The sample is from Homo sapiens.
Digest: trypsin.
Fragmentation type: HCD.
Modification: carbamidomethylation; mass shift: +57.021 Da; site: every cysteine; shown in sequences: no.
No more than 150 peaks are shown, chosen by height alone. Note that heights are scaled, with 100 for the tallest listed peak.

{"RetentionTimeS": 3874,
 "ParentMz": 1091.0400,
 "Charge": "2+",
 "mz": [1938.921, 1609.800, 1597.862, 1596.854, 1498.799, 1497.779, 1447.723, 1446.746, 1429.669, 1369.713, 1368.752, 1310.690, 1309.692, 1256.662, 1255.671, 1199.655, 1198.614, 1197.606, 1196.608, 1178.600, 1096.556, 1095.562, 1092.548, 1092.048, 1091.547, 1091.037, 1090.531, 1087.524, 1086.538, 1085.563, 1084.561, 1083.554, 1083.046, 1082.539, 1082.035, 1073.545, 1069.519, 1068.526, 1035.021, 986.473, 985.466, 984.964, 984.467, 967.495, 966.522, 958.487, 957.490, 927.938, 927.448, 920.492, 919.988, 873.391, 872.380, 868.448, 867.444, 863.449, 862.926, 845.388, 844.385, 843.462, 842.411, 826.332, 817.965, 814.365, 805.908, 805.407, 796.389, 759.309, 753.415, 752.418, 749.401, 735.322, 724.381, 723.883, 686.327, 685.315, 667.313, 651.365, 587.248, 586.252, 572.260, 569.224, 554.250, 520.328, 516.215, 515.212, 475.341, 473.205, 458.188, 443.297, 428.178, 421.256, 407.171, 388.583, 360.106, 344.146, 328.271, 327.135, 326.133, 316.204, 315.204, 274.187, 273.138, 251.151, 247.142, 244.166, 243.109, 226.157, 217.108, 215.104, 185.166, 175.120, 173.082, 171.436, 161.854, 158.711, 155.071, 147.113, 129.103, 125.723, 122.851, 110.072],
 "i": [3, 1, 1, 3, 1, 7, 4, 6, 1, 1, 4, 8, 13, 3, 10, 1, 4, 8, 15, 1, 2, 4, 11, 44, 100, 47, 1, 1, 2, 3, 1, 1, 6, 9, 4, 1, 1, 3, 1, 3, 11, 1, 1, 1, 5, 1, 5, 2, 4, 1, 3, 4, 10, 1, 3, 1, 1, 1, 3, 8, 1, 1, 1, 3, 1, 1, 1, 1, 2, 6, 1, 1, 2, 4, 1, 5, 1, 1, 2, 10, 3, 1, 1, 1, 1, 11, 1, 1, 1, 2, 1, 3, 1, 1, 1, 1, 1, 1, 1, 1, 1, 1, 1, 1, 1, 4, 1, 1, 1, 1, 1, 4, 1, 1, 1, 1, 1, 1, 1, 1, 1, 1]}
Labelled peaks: y1 (175.12) | y2 (274.19) | y3 (421.26) | y4 (520.33) | y5 (651.37) | y6 (752.42) | y7 (867.44) | y8 (966.52) | y9 (1095.56) | y10 (1196.61) | y11 (1309.69) | y12 (1446.75) | y12++ (723.88) | y13 (1609.80) | y13++ (805.41) | y14++ (862.93) | y15++ (927.45) | y16++ (984.96) | b5 (572.26) | b6 (735.32) | b7 (872.38) | b8 (985.47) | b9 (1086.54) | b12 (1429.67) | y10-H2O (1178.60) | b5-H2O (554.25) | b9-H2O (1068.53) | a2 (185.17) | a7 (844.39) | p-H2O++ (1082.04) | p-NH3++ (1082.54) | p++ (1091.04) | internal VD (215.10) | internal HL (251.15) | internal VDE (344.15) | internal DED (360.11) | H immonium (110.07) | y12++ isotope (724.38) | y6 isotope (753.42) | y13++ isotope (805.91) | a7 isotope (845.39) | y7 isotope (868.45) | b7 isotope (873.39) | b8 isotope (986.47) | p-NH3++ isotope (1083.05) | p-NH3++ 2nd isotope (1083.55) | p++ isotope (1091.55) | p++ 2nd isotope (1092.05) | p++ 3rd isotope (1092.55) | y10 isotope (1197.61) | y10 2nd isotope (1198.61) | y11 isotope (1310.69)
Possible peptides:
1. IVDEDYHLTEVDTMVFVR (almost certain, 99%)
Theoretical neutral mass: 2180.0460 Da
Protein match: Myosin light chain kinase 2, skeletal/cardiac muscle (MYLK2, Q9H1R3)
Position in protein: 371-388
Order not shown by the fragments: I1-V2